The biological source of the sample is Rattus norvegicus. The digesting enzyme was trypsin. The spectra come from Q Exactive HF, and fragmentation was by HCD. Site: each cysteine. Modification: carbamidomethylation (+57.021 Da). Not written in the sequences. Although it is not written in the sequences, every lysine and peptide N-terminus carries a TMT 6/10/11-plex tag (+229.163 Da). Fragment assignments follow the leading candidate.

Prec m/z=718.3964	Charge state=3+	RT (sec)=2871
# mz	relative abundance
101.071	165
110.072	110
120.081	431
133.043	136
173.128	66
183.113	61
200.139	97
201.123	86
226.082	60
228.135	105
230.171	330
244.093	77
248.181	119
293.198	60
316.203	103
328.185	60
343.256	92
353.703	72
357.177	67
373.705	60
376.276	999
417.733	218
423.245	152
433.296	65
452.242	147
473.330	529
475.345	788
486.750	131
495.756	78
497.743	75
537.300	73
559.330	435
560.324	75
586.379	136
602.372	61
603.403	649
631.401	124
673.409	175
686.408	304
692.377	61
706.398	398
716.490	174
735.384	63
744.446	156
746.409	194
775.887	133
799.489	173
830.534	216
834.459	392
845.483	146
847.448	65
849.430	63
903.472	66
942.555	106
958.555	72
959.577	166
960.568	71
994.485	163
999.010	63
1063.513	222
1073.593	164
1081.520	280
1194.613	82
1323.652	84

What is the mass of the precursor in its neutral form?
Neutral mass: 2152.167 Da; formula: (m/z − 1.00728) × 3.

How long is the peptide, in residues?
The peptide has 14 residues.

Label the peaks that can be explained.
y1 376.276
y2 475.345
y3 603.403
y4 716.490
y5 830.534
y6 959.577
b1 343.256
b3 559.330
b4 706.398
b5 834.459
b6 994.485
b7 1081.520
b8 1194.613
b9 1323.652
y3-NH3 586.379
y6-NH3 942.555
b7-H2O 1063.513
SI-CO internal 173.128
SI-H2O internal 183.113
NL-CO internal 200.139
SI internal 201.123
EN-H2O internal 226.082
NL internal 228.135
EN internal 244.093
IEN internal 357.177
imm Q 101.071
imm F 120.081
imm C(cam) 133.043
tag ion 230.171

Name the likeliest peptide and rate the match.
ISEFQCSIENLQVK - 99%

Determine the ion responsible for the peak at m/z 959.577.
The m/z 959.577 peak is y6, meaning the last 6 residues (ENLQVK), charge 1+.